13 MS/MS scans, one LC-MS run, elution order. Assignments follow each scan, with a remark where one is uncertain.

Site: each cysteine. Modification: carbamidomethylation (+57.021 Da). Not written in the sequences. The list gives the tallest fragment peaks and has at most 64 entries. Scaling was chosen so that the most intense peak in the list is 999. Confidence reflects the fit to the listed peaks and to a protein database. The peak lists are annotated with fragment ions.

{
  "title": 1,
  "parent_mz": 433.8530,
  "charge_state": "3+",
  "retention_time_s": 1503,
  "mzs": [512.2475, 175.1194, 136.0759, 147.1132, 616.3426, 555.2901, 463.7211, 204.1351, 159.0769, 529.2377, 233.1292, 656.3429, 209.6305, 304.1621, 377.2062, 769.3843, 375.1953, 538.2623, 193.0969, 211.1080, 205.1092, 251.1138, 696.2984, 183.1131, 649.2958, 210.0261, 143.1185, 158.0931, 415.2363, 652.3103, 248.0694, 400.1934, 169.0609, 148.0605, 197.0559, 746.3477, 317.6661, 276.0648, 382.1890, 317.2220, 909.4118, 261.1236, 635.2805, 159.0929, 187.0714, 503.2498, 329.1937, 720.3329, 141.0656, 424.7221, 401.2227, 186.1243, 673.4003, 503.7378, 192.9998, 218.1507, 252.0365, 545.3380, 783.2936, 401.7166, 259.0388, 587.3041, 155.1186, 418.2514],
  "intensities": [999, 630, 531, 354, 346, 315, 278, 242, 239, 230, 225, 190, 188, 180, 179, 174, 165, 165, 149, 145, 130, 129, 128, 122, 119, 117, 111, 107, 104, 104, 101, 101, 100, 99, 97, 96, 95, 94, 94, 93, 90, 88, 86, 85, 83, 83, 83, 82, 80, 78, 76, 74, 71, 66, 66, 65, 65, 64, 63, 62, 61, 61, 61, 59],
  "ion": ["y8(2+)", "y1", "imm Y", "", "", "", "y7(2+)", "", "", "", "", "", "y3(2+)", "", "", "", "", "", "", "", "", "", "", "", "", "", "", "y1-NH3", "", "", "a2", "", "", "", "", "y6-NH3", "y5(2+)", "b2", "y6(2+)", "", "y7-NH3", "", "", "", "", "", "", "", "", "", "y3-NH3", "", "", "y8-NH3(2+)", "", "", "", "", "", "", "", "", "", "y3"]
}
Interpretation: DCPYETDSRR with an M+1 precursor
Confidence in the match: 99%
Modified residues: only the fixed ones
Formula: C51H79N17O21S
Bond coverage: 6 of 9
From protein: Secreted protein acidic and rich in cysteine (732958, Q1HPY3)
Taxon: Bombyx mori

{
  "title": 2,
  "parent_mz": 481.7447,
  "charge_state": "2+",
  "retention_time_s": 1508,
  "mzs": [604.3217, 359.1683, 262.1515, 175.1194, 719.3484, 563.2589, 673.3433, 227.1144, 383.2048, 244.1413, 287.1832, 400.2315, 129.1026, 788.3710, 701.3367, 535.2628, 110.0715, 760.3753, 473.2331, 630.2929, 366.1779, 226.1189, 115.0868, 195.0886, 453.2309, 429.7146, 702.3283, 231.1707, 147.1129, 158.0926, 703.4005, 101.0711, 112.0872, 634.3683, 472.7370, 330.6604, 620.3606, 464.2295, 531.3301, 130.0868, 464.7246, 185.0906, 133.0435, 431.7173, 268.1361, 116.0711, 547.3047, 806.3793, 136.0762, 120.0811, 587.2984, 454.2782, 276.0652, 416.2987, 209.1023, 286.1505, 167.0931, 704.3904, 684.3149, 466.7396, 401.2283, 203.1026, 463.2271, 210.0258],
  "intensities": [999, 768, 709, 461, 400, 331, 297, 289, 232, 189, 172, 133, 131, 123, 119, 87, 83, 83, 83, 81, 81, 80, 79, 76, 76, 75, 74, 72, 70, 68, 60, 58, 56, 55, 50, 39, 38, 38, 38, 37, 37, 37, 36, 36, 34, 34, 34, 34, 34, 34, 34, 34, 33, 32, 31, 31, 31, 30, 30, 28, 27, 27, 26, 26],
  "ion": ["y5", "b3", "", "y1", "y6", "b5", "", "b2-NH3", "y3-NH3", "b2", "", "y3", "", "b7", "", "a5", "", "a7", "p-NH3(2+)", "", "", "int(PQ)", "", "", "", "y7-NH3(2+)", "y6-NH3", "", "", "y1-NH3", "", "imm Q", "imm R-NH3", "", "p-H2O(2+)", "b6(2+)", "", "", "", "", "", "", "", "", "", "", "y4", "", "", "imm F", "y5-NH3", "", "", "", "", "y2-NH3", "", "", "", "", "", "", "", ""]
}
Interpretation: SRN[Deamidated]GFPQR
Confidence in the match: 99%
Modified residues: deamidation on N3
Formula: C40H63N15O13
Bond coverage: 6 of 7

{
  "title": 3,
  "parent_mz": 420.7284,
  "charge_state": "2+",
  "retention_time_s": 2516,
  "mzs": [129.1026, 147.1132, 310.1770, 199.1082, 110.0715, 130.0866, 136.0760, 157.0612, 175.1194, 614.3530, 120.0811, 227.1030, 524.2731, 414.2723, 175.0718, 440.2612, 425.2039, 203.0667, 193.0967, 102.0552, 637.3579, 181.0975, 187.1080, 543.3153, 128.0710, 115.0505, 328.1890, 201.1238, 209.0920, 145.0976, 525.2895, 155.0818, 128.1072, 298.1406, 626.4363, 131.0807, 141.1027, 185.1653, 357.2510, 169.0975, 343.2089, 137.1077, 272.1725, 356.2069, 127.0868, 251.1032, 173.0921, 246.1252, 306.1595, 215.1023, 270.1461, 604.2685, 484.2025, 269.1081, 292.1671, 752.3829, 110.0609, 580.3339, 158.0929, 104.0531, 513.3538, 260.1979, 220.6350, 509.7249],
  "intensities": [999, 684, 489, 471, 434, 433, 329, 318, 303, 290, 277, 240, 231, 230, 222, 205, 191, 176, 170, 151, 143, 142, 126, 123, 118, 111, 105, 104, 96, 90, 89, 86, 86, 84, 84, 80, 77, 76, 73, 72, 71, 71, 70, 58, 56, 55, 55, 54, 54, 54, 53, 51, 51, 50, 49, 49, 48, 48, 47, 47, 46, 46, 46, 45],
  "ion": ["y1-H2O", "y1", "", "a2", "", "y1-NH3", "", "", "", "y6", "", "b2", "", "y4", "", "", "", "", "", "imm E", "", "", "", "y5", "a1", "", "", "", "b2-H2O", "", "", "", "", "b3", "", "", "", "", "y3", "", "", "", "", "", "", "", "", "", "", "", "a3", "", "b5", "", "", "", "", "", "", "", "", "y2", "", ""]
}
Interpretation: [Delta:H(2)C(2)]-EAAEGPLK
Confidence in the match: 80%
Runners-up: anything else 20%

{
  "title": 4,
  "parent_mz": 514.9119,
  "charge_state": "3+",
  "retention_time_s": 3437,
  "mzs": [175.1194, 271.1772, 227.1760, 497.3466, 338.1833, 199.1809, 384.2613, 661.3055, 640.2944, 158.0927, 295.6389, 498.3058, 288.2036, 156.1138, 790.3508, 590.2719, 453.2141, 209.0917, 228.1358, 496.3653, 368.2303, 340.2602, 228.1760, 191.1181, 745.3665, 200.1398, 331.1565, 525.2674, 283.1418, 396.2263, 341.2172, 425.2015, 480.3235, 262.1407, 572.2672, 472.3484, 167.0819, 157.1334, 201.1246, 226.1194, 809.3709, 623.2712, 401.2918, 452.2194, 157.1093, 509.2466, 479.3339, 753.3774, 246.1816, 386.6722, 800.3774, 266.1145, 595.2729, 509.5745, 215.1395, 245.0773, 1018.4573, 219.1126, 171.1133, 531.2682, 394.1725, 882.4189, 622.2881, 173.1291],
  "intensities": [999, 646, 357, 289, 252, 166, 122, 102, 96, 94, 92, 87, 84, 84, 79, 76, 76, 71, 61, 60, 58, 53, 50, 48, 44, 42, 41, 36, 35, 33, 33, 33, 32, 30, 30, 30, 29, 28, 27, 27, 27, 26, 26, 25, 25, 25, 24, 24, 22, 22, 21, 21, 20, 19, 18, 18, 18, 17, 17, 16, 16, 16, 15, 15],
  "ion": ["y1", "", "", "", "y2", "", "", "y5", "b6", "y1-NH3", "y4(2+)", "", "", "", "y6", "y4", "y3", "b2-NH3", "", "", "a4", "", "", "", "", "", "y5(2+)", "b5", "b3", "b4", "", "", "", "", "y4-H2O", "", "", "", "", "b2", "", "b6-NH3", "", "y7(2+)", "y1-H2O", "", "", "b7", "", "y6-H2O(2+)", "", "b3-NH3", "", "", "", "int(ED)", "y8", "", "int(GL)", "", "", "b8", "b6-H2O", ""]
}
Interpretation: KN[Ammonia-loss]GLEDLEAHDYR
Confidence in the match: 75%
Runners-up: anything else 25%

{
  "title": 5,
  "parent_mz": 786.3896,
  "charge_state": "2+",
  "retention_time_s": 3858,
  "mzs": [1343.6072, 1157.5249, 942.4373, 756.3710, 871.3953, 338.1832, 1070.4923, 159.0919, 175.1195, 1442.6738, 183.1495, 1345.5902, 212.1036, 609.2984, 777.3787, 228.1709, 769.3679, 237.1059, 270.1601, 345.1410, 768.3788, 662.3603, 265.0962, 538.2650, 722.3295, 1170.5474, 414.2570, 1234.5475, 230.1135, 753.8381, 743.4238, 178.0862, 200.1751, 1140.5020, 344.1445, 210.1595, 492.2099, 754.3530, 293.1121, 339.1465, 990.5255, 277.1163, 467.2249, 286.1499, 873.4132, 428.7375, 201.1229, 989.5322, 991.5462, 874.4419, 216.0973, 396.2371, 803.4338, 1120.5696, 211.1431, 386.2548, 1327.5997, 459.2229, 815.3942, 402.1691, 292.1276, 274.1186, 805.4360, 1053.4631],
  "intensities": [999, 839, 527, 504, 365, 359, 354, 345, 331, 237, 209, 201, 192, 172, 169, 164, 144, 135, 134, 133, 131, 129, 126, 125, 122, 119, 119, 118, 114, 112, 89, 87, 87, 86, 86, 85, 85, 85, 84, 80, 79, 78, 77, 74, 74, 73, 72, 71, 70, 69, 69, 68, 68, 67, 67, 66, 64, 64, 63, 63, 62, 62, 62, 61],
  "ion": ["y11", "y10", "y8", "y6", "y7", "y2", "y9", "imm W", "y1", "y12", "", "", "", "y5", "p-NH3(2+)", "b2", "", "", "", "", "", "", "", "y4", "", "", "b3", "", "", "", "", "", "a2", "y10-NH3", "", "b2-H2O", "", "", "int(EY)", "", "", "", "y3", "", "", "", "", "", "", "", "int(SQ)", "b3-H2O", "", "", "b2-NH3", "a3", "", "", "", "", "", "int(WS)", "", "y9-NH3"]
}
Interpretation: KVWSQADFAAEYR with an M+1 precursor
Confidence in the match: 99%
Modified residues: none
Formula: C72H103N19O21
Bond coverage: 12 of 12
From protein: Rab proteins geranylgeranyltransferase component A (101740100, A0A8R1WKF3)
Taxon: Bombyx mori

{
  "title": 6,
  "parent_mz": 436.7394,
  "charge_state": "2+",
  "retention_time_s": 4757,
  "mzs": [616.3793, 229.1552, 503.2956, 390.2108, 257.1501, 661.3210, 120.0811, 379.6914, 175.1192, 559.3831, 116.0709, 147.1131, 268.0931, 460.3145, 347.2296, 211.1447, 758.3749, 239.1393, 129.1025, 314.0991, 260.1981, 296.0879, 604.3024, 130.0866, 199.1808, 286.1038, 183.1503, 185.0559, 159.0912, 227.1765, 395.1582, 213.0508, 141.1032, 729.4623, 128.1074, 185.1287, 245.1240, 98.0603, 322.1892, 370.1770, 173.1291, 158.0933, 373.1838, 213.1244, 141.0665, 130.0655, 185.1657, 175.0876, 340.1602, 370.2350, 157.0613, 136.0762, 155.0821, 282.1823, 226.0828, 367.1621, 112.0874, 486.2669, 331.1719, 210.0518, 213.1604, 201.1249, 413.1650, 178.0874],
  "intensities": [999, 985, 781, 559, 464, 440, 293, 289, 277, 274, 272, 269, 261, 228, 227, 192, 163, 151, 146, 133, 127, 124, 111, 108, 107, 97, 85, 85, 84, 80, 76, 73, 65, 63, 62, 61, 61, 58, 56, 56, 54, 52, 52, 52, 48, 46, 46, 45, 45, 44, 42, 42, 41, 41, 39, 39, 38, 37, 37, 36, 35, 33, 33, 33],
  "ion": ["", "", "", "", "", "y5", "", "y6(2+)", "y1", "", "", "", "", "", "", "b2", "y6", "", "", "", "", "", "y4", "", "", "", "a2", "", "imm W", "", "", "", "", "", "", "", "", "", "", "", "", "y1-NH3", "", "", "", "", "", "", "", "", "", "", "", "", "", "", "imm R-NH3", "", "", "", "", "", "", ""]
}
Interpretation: LPGGWWR with an M+1 precursor
Confidence in the match: 75%
Runners-up: anything else 25%

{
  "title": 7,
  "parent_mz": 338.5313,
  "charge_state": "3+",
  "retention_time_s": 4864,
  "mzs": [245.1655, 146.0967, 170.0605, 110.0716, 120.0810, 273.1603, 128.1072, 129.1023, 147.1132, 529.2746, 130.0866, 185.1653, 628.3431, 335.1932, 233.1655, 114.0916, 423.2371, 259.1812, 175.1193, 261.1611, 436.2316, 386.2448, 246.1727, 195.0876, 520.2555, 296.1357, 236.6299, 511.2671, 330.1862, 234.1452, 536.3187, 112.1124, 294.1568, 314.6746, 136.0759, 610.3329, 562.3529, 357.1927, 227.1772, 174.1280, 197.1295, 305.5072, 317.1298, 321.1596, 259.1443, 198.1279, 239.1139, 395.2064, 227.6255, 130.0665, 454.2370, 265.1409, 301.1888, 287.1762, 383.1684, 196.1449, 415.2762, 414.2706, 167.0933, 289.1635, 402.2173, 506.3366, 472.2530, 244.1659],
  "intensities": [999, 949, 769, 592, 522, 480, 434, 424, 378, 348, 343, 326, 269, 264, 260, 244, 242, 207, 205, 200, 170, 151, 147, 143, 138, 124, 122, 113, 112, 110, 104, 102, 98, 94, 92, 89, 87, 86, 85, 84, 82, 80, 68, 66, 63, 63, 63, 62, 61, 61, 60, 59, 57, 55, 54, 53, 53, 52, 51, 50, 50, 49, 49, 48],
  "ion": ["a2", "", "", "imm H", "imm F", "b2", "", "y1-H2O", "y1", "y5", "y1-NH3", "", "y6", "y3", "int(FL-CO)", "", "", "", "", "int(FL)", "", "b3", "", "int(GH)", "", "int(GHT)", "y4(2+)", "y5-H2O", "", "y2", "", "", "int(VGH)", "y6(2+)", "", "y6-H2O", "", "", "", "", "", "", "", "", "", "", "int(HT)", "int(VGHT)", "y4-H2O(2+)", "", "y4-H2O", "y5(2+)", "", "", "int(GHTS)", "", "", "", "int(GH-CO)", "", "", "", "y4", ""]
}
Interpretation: [Delta:H(2)C(2)]-VFLVGHTSK
Confidence in the match: 85%
Runners-up: anything else 15%
Modified residues: an acetaldehyde adduct on the N-terminus
Bond coverage: 7 of 8

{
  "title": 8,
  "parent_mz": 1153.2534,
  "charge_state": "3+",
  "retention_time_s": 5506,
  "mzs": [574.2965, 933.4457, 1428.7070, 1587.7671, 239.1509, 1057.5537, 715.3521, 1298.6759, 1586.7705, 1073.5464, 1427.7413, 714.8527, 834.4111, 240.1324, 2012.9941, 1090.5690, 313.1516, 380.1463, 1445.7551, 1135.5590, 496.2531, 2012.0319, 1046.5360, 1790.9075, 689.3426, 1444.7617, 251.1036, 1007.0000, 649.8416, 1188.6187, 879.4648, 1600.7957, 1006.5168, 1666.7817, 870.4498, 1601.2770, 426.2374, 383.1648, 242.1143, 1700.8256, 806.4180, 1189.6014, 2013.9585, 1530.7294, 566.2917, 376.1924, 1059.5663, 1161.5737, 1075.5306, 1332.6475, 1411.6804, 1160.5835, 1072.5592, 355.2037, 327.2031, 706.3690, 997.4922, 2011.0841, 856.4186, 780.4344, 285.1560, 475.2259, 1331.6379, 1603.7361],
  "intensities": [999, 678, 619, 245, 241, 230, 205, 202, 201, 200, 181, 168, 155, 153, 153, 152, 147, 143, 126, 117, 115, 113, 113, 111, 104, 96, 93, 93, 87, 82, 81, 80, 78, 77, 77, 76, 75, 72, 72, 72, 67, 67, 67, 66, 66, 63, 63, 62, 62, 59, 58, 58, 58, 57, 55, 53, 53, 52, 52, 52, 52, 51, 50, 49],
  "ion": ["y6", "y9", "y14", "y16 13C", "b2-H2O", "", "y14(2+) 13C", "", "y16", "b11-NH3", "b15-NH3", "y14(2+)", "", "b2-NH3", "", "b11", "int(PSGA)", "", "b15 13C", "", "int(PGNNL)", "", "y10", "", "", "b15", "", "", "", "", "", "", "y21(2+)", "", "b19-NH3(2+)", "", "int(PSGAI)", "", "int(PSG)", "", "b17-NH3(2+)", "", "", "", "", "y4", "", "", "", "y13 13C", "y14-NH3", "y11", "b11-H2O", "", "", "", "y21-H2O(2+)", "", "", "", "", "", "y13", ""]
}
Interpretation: QKPLGDSHGGIPSGLPSGAIGTPGNNLPFDPTGGSR with an M+2 precursor
Confidence in the match: 90%
Modified residues: none
Formula: C149H235N45O50
Bond coverage: 10 of 35
From protein: Uncharacterized protein (A0A8R2GBH3)
Taxon: Bombyx mori

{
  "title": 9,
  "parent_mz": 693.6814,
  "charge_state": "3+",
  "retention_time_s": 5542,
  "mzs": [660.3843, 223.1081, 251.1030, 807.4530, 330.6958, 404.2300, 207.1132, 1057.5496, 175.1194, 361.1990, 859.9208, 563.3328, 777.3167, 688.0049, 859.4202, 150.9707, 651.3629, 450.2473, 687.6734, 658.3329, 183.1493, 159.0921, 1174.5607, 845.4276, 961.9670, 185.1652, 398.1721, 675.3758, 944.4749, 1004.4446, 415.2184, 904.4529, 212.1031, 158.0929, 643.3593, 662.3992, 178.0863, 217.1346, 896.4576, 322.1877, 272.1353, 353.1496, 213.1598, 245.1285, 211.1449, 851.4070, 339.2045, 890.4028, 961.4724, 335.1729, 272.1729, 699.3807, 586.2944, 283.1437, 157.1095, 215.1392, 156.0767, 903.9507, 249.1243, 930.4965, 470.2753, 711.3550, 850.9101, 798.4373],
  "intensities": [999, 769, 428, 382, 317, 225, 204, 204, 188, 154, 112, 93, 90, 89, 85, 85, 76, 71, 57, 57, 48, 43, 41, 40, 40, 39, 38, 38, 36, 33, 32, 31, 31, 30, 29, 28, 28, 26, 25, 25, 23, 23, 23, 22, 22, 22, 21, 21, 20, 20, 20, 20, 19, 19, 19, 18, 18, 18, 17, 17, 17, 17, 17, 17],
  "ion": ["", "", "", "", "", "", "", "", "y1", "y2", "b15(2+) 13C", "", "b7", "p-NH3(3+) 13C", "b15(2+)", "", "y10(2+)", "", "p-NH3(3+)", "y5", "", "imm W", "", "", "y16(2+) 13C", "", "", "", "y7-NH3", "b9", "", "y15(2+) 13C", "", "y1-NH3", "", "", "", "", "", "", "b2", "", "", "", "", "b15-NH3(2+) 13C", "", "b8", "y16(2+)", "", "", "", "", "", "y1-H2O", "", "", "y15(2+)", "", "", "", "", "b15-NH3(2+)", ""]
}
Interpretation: RDFGEGDLNIFRPAEWR with an M+1 precursor
Confidence in the match: 99%
Modified residues: none
Formula: C93H136N28O27
Bond coverage: 8 of 16

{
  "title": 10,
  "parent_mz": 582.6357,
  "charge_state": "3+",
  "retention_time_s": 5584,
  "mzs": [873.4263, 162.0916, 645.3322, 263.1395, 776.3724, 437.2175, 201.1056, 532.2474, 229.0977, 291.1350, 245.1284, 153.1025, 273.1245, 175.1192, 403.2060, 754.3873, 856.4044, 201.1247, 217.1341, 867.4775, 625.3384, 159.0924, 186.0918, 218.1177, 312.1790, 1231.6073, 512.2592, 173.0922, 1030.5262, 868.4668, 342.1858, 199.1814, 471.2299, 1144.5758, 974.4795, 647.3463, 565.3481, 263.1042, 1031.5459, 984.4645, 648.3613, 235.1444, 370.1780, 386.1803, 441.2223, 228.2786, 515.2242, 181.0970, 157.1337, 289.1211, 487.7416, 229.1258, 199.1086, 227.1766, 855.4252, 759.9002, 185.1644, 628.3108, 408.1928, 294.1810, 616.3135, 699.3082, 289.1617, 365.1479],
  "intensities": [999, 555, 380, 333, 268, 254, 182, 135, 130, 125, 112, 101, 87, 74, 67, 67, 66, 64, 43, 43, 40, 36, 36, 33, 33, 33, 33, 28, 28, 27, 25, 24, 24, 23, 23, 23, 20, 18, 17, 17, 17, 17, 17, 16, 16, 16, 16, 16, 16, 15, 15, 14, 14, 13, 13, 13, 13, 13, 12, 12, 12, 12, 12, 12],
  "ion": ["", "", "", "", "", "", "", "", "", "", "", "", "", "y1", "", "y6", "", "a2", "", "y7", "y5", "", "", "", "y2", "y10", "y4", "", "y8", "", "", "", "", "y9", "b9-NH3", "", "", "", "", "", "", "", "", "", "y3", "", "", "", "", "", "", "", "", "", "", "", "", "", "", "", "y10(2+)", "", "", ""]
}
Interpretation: VETALSNYLELAEHR with an M+1 precursor
Confidence in the match: 90%
Modified residues: none
Formula: C76H121N21O26
Bond coverage: 10 of 14
From protein: Lipocalin/cytosolic fatty-acid binding domain-containing protein (A0A8R2R486)
Taxon: Bombyx mori

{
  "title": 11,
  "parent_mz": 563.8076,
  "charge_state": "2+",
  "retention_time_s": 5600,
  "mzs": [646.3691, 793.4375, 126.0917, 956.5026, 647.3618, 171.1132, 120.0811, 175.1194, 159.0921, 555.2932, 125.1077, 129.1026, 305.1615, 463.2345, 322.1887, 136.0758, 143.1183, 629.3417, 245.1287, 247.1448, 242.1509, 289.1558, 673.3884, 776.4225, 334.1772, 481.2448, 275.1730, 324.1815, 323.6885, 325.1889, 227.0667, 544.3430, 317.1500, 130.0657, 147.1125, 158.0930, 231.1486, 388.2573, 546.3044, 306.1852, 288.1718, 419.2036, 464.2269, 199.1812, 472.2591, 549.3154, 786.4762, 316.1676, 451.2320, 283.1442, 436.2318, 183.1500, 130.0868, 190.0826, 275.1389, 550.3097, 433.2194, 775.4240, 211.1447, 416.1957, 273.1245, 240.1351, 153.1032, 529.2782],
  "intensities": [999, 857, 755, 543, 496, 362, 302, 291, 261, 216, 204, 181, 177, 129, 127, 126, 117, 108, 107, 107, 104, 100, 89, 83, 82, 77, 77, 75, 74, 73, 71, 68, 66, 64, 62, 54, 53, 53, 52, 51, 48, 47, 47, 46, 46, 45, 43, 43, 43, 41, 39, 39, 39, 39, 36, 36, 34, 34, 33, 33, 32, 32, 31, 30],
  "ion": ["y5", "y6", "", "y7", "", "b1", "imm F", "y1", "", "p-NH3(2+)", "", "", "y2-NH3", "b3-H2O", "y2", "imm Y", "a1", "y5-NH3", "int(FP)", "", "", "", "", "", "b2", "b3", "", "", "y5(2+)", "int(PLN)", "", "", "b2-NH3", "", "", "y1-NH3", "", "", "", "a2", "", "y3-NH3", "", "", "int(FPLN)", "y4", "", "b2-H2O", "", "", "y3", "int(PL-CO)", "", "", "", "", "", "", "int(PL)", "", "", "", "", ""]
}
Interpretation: [Acetyl]-KYFPLNFR
Confidence in the match: 90%
Modified residues: acetylation on the N-terminus
Formula: C56H79N13O12
Bond coverage: 7 of 7

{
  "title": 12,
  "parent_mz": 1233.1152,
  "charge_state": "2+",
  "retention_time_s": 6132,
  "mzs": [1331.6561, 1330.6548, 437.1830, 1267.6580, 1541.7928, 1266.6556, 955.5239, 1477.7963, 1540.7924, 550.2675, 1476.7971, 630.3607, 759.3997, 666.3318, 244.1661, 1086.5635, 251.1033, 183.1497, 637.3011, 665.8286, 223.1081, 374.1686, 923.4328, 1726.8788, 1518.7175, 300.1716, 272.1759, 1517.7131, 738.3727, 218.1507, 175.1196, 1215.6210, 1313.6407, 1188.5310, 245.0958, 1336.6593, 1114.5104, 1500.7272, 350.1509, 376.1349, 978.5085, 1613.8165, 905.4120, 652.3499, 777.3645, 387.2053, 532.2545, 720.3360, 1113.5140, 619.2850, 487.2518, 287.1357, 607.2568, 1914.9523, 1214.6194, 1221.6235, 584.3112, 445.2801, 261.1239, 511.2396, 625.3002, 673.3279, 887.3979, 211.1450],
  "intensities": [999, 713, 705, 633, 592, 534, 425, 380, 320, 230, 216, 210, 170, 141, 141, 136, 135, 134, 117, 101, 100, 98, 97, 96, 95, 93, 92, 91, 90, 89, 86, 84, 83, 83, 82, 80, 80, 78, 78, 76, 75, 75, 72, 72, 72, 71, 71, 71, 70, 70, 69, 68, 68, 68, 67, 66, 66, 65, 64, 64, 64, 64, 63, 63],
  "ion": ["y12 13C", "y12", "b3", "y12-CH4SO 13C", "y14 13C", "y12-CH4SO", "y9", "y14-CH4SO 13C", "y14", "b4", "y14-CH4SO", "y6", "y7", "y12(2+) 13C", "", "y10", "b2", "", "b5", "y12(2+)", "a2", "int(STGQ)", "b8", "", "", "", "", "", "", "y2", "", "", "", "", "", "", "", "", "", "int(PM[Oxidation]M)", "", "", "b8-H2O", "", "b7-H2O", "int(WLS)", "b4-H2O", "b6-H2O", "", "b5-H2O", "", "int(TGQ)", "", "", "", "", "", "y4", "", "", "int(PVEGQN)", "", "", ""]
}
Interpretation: SYWLSTGQPIPM[Oxidation]MPVEGQNIAK with an M+2 precursor
Confidence in the match: 90%
Runners-up: SYWLSTGQPIP[Oxidation]MMPVEGQNIAK with an M+2 precursor 5%
Modified residues: oxidation on M12
Formula: C110H171N27O33S2
Bond coverage: 12 of 21
From protein: Collagen IV NC1 domain-containing protein (692625, A0A8R2M9X2)
Taxon: Bombyx mori

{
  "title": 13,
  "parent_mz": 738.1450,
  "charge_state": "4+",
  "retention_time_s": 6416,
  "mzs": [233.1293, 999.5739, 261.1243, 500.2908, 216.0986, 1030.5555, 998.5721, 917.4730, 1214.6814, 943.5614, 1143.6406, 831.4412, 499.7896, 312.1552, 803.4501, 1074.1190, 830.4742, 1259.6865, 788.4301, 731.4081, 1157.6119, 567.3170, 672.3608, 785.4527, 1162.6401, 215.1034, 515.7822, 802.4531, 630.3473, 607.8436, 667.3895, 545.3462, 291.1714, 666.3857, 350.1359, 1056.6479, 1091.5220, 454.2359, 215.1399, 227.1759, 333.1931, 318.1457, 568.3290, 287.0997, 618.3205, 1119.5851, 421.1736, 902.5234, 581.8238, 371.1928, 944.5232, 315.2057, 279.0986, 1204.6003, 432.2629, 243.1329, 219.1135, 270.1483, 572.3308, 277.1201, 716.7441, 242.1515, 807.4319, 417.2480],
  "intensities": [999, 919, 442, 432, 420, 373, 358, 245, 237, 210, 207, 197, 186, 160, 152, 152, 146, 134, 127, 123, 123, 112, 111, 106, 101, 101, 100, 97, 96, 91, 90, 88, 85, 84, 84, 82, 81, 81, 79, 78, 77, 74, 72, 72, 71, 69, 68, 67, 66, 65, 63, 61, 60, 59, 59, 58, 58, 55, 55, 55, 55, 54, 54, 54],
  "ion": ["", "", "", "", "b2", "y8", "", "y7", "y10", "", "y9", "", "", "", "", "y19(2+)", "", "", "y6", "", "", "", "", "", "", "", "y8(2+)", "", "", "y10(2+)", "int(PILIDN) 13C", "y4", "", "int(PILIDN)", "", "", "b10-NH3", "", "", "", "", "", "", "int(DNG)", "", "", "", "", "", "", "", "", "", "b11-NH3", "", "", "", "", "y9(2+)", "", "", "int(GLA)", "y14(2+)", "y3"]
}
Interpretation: TNFEATHPPILIDNGLAILENEKIER with an M+2 precursor
Confidence in the match: 90%
Modified residues: none
Formula: C131H211N35O42
Bond coverage: 10 of 25
From protein: CLIC N-terminal domain-containing protein (733121, A0A8R2G721)
Taxon: Bombyx mori

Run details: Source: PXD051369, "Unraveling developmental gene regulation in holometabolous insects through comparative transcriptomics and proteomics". Species sampled: Bombyx mori. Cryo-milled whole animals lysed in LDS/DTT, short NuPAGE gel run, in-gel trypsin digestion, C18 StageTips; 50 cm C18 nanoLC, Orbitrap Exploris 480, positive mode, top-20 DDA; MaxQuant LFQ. enzyme=trypsin. Mass spectrometer: Orbitrap Exploris 480. Fragmentation method: HCD.